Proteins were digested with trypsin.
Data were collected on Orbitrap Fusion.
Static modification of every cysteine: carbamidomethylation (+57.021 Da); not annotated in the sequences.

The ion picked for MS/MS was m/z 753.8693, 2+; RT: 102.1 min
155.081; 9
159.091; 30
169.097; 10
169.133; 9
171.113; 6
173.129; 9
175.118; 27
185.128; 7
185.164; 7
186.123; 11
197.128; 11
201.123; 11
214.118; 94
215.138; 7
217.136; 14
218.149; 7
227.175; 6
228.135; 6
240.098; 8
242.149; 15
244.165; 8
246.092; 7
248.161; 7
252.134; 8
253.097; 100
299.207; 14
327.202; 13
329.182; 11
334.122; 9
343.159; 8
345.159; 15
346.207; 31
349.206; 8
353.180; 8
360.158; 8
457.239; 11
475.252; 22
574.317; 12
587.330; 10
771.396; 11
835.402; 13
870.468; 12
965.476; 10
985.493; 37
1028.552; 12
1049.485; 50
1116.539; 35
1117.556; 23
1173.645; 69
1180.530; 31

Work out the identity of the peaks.
y2 +AK = 218.149; y3 +Q = 346.207; y4 +E = 475.252; y5 +V = 574.317; y7 +M[Oxidation]N = 835.402; y9 +DV = 1049.485; y10 +M = 1180.530; b3 +GGV = 214.118; b4 +I = 327.202; y2-NH3 = 201.123; y3-NH3 = 329.182; y4-H2O = 457.239; y7-CH4SO = 771.396; y8-CH4SO = 870.468; y9-CH4SO = 985.493; y10-CH4SO = 1116.539; a3 = 186.123; a4 = 299.207; int(NVE) = 343.159; int(IMD) = 360.158

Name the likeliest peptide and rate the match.
GGVIMDVM[Oxidation]NVEQAK 0.99